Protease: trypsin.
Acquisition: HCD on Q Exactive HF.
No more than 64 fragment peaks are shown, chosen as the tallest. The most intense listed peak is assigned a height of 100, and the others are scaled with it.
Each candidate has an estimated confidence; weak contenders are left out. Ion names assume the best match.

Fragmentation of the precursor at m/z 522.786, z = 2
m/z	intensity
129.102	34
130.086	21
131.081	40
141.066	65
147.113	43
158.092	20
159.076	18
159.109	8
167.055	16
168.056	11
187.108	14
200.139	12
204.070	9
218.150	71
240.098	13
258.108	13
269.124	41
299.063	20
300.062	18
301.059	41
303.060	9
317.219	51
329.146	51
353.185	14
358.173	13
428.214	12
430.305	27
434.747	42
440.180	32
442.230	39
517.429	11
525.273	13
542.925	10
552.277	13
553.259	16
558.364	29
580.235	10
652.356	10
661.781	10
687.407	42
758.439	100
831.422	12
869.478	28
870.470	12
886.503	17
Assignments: 129.10: y_1-H2O | 130.09: y_1-NH3 | 131.08: a_2 | 141.07: b_2-H2O | 147.11: y_1 | 159.08: b_2 | 200.14: y_2-H2O | 218.15: y_2 | 240.10: int EQ-H2O | 258.11: int EQ | 269.12: b_3-H2O | 317.22: y_3 | 329.15: int QAE | 358.17: b_4 | 430.31: y_4 | 434.75: y_8-H2O²⁺ | 442.23: int AEQI | 558.36: y_5 | 687.41: y_6 | 758.44: y_7 | 869.48: y_8-NH3 | 886.50: y_8
Sequence: GTQAEQIVAK (99%)
Mods: none
Monoisotopic mass: 1043.5611 Da